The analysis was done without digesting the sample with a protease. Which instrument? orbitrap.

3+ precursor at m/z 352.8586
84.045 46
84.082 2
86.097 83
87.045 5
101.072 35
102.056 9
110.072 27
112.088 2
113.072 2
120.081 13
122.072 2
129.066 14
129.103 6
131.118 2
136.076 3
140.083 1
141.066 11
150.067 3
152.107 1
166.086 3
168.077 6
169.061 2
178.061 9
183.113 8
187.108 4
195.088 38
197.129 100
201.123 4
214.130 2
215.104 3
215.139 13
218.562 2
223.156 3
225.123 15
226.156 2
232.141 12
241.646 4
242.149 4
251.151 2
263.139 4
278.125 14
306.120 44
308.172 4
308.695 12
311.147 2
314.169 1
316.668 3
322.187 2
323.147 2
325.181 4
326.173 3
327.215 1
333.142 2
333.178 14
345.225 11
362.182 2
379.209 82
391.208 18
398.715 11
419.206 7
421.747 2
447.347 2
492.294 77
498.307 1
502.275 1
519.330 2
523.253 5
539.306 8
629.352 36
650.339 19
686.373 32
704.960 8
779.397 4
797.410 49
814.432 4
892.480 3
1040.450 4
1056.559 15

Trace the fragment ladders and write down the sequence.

Precursor m/z 352.8586 at 3+ works out to 1055.554 Da neutral mass.

We read the y series from the C-terminus, starting from water plus a proton (19.018):
y1 166.086: +147.068 = F
y2 322.187: +156.101 = R
y3 379.209: +57.022 = G
y4 492.294: +113.085 = L/I
y5 629.352: +137.058 = H
y6 686.373: +57.021 = G
y7 814.432: +128.059 = Q
Final y -> MH+: 242.13 = a gap, perhaps E + L/I, or K + N

Partial sequence: [gap 242.13]QGHLGRF. I and L are not distinguished.

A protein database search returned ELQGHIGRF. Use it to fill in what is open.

242.13 = EL (calculated 242.127)
Total: 1055.551 Da calculated, 1055.554 Da from the precursor.

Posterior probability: 99%
Fragment assignments: 84.045 E-H2O immonium, 86.097 L/I immonium, 101.072 Q immonium, 102.056 a1+, 110.072 H immonium, 112.088 R-NH3 immonium, 120.081 F immonium, 166.086 y1+, 195.088 int GH, 214.130 int GR, 215.139 a2+, 223.156 int HI-CO, 225.123 b2-H2O+, 242.149 int LQ, 251.151 int HI, 308.172 int GHI, 322.187 y2+, 323.147 int QGH, 327.215 int IGR, 362.182 y3-NH3+, 379.209 y3+, 492.294 y4+, 629.352 y5+, 686.373 y6+, 797.410 y7-NH3+, 814.432 y7+, 1056.559 precursor+